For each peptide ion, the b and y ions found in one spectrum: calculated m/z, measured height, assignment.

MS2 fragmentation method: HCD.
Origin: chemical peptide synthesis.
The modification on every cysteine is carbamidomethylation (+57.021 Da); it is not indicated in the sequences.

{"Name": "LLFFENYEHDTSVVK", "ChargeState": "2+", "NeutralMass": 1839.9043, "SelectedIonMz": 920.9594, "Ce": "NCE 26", "mz_array": [147.113, 227.175, 246.181, 374.244, 533.329, 648.356, 734.341, 785.415, 807.875, 864.417, 914.458, 1077.521, 1191.564, 1308.589, 1320.607, 1467.675, 1595.738, 1614.743, 1694.806], "intensity_array": [220, 240, 150, 230, 80, 70, 410, 230, 999, 160, 100, 120, 280, 130, 320, 180, 110, 110, 130], "label": ["y1", "b2", "y2", "b3", "y5", "y6", "y12++", "y7", "y13++", "y14++", "y8", "y9", "y10", "b10", "y11", "y12", "b13", "y13", "b14"]}

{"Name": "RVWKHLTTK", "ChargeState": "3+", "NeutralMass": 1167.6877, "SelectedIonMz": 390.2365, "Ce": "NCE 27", "mz_array": [147.113, 248.160, 256.177, 300.179, 349.208, 354.209, 410.751, 442.256, 461.275, 462.292, 511.798, 570.351, 599.351, 707.410], "intensity_array": [280, 150, 120, 999, 300, 150, 290, 370, 180, 480, 270, 829, 380, 40], "label": ["y1", "y2", "b2", "y5++", "y3", "b5++", "b6++", "b3", "b7++", "y4", "b8++", "b4", "y5", "b5"]}

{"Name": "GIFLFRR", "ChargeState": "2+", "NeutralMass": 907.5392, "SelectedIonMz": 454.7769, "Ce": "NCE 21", "mz_array": [171.113, 175.119, 296.190, 318.181, 331.220, 369.724, 431.265, 478.288, 591.373, 734.435, 738.441], "intensity_array": [290, 999, 160, 589, 90, 939, 150, 340, 230, 969, 210], "label": ["b2", "y1", "y4++", "b3", "y2", "y5++", "b4", "y3", "y4", "b6", "y5"]}

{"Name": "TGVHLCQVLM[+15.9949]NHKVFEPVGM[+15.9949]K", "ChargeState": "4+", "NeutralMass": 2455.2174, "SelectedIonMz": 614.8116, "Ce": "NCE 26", "mz_array": [147.113, 159.076, 274.149, 351.170, 395.204, 398.692, 448.226, 450.238, 504.768, 508.288, 521.267, 545.282, 547.291, 554.290, 594.316, 637.319, 650.320, 651.337, 668.318, 669.669, 676.333, 688.014, 724.855, 733.701, 766.723, 767.885, 781.397, 785.731, 796.377, 817.419, 823.402, 830.931, 895.445, 922.470, 955.474], "intensity_array": [125, 125, 624, 250, 125, 375, 312, 125, 62, 125, 187, 125, 937, 62, 250, 375, 62, 187, 125, 125, 62, 125, 562, 250, 125, 62, 999, 125, 624, 125, 250, 312, 437, 62, 187], "label": ["y1", "b2", "y5++", "y3", "b4", "b7++", "b8++", "y4", "b9++", "b5", "y13+++", "b14+++", "y5", "y14+++", "y10++", "b16+++", "y16+++", "y11++", "b6", "b17+++", "y6", "y17+++", "y12++", "y18+++", "y19+++", "b13++", "y13++", "y20+++", "b7", "b14++", "y7", "y14++", "b8", "y8", "b16++"]}

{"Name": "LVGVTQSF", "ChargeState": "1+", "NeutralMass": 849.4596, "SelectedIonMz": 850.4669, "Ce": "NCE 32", "mz_array": [166.086, 213.160, 253.118, 270.181, 369.250, 381.177, 470.297, 482.225, 598.356, 638.314, 685.388, 737.383], "intensity_array": [250, 569, 190, 999, 270, 190, 190, 230, 120, 40, 90, 50], "label": ["y1", "b2", "y2", "b3", "b4", "y3", "b5", "y4", "b6", "y6", "b7", "y7"]}

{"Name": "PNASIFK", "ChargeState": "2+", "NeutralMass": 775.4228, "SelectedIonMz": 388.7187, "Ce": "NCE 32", "mz_array": [147.113, 212.103, 283.140, 294.181, 340.192, 370.172, 407.265, 483.256, 494.297, 565.334, 679.377], "intensity_array": [699, 559, 390, 999, 30, 310, 200, 60, 220, 400, 769], "label": ["y1", "b2", "b3", "y2", "y6++", "b4", "y3", "b5", "y4", "y5", "y6"]}

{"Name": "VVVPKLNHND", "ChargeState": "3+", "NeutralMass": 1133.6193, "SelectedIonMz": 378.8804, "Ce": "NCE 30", "mz_array": [134.045, 199.144, 248.088, 370.688, 385.147, 419.214, 468.749, 499.190, 612.274, 740.369, 837.421], "intensity_array": [10, 240, 90, 90, 120, 999, 120, 80, 200, 170, 350], "label": ["y1", "b2", "y2", "y6++", "y3", "y7++", "y8++", "y4", "y5", "y6", "y7"]}

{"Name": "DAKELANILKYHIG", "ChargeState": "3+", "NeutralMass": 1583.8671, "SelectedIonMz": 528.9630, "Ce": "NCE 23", "mz_array": [189.123, 617.341, 635.861, 698.883, 699.909, 730.425], "intensity_array": [200, 200, 400, 999, 400, 200], "label": ["y2", "y5", "y11++", "b12++", "y12++", "y6"]}

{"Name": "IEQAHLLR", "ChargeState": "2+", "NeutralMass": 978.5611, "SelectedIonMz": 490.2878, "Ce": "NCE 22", "mz_array": [175.119, 243.134, 269.677, 288.203, 369.224, 371.193, 401.287, 433.746, 442.230, 538.346, 579.289, 609.383, 692.373, 737.442, 805.457, 866.484], "intensity_array": [220, 749, 30, 190, 999, 310, 260, 909, 150, 599, 160, 619, 130, 989, 120, 220], "label": ["y1", "b2", "y4++", "y2", "y6++", "b3", "y3", "y7++", "b4", "y4", "b5", "y5", "b6", "y6", "b7", "y7"]}

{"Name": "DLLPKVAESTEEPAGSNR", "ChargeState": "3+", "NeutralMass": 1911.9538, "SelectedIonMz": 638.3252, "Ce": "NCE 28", "mz_array": [175.119, 229.118, 252.630, 289.162, 301.156, 342.202, 365.678, 376.194, 433.215, 504.252, 601.305, 666.419, 705.362, 730.348, 737.456, 737.860, 786.387, 842.929, 859.390, 866.498, 953.530, 960.438, 1047.470, 1054.578, 1183.620, 1312.663], "intensity_array": [20, 340, 10, 10, 549, 140, 10, 20, 160, 150, 999, 20, 10, 180, 20, 10, 150, 40, 70, 50, 30, 20, 10, 30, 50, 60], "label": ["y1", "b2", "y5++", "y2", "y6++", "b3", "y7++", "y3", "y4", "y5", "y6", "b6", "b13++", "y7", "b7", "y14++", "y15++", "y16++", "y8", "b8", "b9", "y9", "y10", "b10", "b11", "b12"]}

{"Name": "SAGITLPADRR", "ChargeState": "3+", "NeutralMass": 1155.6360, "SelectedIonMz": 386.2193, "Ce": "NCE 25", "mz_array": [159.076, 166.114, 175.119, 216.098, 307.672, 331.220, 364.214, 414.738, 471.280, 499.791, 535.309, 614.337], "intensity_array": [120, 20, 30, 50, 90, 100, 40, 300, 80, 999, 100, 60], "label": ["b2", "y2++", "y1", "b3", "y5++", "y2", "y6++", "y7++", "y8++", "y9++", "y10++", "y5"]}